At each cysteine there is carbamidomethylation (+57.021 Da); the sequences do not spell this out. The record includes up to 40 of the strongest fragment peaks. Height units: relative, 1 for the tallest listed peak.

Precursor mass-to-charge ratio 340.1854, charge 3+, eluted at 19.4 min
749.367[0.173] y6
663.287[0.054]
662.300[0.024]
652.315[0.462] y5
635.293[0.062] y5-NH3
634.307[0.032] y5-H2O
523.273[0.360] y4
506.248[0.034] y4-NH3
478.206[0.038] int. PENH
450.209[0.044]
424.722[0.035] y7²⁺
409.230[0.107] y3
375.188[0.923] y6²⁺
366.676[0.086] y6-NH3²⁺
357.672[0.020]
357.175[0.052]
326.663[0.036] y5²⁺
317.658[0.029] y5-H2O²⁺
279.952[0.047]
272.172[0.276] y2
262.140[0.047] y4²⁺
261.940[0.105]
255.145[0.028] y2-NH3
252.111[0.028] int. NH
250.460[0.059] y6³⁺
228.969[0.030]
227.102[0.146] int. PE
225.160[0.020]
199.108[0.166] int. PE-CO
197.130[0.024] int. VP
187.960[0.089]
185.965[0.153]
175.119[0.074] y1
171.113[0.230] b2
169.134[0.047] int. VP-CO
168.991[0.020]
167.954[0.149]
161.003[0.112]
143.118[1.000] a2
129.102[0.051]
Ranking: {"GIVPENHPR": "confident"}
Modifications: none
Monoisotopic mass: 1017.5356 Da
Precursor mass error: -1.2 ppm
Explained intensity: 82%
Cleavages seen: 7 of 8
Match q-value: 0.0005
Measured neutral mass: 1017.534 Da
Residues the ladder does not order: G1-I2

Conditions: Conditions of this sample: organism: Metallosphaera javensis and Candidatus Micrarchaeota ARM-1; material: whole cells; treatment: co-culture with symbiont ARM-1. Enzyme: trypsin. Acquired on Orbitrap Exploris 480 with HCD.